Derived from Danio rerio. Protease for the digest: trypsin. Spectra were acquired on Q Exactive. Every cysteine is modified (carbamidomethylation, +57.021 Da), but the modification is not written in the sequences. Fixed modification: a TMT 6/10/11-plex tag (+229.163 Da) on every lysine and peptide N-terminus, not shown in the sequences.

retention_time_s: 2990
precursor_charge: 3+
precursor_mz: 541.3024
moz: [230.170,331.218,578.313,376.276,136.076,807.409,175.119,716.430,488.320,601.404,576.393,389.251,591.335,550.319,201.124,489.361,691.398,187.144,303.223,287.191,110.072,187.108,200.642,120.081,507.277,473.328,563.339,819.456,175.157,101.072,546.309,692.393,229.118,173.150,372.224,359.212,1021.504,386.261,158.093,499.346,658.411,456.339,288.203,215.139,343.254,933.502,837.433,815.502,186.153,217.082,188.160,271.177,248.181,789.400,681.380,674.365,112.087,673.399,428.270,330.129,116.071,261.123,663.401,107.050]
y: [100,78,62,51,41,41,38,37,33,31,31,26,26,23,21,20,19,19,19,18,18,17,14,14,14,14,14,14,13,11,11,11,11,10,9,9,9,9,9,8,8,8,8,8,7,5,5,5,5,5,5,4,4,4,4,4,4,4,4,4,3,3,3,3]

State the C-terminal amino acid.
Arginine, written R.

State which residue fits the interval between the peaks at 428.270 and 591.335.
Gap 163.065: tyrosine (Y), residue mass 163.063.

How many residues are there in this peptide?
Residue count: 12.

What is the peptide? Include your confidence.
TPYTDVDLVTIR 0.99

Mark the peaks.
175.119 is y1, 288.203 is y2, 389.251 is y3, 488.320 is y4, 601.404 is y5, 716.430 is y6, 815.502 is y7, 331.218 is b1, 428.270 is b2, 591.335 is b3, 807.409 is b5, 1021.504 is b7, 158.093 is y1-NH3, 271.177 is y2-NH3, 372.224 is y3-NH3, 674.365 is b4-H2O, 789.400 is b5-H2O, 303.223 is a1, 563.339 is a3, 187.144 is internal TI-CO, 201.124 is internal VT, 215.139 is internal TI, 217.082 is internal TD, 229.118 is internal DL, 261.123 is internal PY, 330.129 is internal DVD, 112.087 is imm R-NH3, 136.076 is imm Y, 230.170 is whole tag

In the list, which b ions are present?
b1, b2, b3, b5 and b7.